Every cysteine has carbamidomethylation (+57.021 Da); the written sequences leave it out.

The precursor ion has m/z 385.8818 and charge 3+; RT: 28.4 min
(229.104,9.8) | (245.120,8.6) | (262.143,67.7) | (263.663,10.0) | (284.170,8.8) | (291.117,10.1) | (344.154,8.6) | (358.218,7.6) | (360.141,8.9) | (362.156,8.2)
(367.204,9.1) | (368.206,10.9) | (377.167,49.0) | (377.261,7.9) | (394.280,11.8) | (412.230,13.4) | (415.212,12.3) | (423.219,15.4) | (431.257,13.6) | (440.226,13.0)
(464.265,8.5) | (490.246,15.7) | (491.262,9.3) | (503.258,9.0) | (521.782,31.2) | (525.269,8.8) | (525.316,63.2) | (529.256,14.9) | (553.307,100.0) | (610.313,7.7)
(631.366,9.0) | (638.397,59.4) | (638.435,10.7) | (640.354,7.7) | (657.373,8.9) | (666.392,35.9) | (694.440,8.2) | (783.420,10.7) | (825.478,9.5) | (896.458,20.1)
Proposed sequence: LDRPALIN(deam)DK, almost certain, 98%
Chemical formula: C50H86N14O17; Calculated monoisotopic mass: 1154.6295 Da; Cleavages seen: 6 of 9; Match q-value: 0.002; Observed mass: 1154.624 Da; Order not shown by the fragments: R3-A5, D9-K10
Ions assigned: 262.143 -> y2, 360.141 -> y3-17, 367.204 -> b3-18, 377.167 -> y3, 440.226 -> internal DRPA, 464.265 -> y8(2+), 490.246 -> y4, 521.782 -> y9(2+), 525.316 -> a5, 553.307 -> b5, 638.397 -> a6, 666.392 -> b6

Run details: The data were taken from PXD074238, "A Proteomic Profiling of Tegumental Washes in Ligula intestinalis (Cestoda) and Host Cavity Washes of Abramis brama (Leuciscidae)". For digestion, trypsin was used. Note that the instrument was timsTOF Pro.